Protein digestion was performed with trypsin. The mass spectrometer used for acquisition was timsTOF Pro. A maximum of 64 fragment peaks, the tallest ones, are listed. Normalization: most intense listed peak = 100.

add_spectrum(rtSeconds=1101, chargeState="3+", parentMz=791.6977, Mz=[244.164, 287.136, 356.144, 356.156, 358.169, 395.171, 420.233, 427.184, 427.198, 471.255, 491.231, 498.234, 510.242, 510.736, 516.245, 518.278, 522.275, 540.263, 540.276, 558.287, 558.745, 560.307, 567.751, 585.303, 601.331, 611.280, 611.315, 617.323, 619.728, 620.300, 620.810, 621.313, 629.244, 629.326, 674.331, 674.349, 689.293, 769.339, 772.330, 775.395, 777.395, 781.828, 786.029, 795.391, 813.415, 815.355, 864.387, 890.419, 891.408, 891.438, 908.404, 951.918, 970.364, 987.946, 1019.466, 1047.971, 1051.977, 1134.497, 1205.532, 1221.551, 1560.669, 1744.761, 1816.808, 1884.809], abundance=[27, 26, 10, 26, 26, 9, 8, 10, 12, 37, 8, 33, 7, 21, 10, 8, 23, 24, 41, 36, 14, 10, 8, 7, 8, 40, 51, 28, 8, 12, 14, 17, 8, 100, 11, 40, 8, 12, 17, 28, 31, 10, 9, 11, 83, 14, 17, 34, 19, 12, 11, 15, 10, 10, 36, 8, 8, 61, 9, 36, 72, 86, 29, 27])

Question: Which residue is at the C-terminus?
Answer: That is lysine (K).

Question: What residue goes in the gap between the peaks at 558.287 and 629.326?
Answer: Difference 71.039, in line with alanine (A) (residue mass 71.037).

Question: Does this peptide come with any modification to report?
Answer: Negative.

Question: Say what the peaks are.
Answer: 244.16 is y2, 560.31 is y6, 617.32 is y7, 674.35 is y8, 775.40 is y9, 890.42 is y10, 1019.47 is y11, 510.24 is y11^2, 1134.50 is y12, 567.75 is y12^2, 1205.53 is y13, 1560.67 is y17, 1744.76 is y19, 908.40 is y20^2, 951.92 is y21^2, 471.26 is b5, 558.29 is b6, 629.33 is b7, 813.42 is b9, 558.75 is y12-H2O^2, 772.33 is y17-NH3^2, 815.36 is y18-H2O^2, 864.39 is y19-NH3^2, 1884.81 is y21-H2O, 540.28 is b6-H2O, 611.32 is b7-H2O, 795.39 is b9-H2O, 601.33 is a7, 786.03 is parent-NH3^3, 287.14 is int(SAQ), 356.16 is int(PSGN)

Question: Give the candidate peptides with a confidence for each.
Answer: LSAQASAPSPSGNADEDTGGGSTAPK
Estimated confidence: confident, 99%